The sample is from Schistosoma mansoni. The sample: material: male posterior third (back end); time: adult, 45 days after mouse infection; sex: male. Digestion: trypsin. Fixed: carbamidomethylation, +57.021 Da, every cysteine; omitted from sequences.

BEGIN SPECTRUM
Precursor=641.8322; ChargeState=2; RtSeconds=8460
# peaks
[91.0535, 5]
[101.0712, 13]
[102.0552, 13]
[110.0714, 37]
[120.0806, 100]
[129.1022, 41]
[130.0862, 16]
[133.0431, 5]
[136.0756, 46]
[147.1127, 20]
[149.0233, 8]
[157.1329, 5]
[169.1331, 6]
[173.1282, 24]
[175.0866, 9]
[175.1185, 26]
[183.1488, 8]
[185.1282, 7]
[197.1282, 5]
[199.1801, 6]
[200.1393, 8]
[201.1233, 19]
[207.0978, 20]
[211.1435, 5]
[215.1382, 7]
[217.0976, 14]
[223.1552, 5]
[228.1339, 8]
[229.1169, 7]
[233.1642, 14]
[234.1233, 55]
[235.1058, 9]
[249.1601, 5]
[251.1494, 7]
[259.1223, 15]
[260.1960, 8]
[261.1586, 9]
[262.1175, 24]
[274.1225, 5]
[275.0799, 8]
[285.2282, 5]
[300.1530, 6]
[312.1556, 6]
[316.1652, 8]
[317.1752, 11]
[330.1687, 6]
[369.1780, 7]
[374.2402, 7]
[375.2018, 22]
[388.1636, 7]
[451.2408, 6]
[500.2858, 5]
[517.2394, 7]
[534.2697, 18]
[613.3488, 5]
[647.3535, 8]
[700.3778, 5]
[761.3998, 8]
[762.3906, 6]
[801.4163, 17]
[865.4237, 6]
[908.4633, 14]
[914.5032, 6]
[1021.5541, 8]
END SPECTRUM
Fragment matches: 147.1127 y1 | 260.1960 y2 | 374.2402 y3 | 534.2697 y4 | 647.3535 y5 | 761.3998 y6 | 908.4633 y7 | 1021.5541 y8 | 262.1175 b2 | 375.2018 b3 | 129.1022 y1-H2O | 130.0862 y1-NH3 | 517.2394 y4-NH3 | 234.1233 a2 | 388.1636 int NIC | 120.0806 F immonium | 133.0431 C(cam) immonium
Assignment: NFLFNICNLK
Confidence in the match: very high
Precursor error: -3.2 ppm
Species: Schistosoma mansoni
Observed mass: 1281.650 Da
Residues the ladder does not order: N1-F2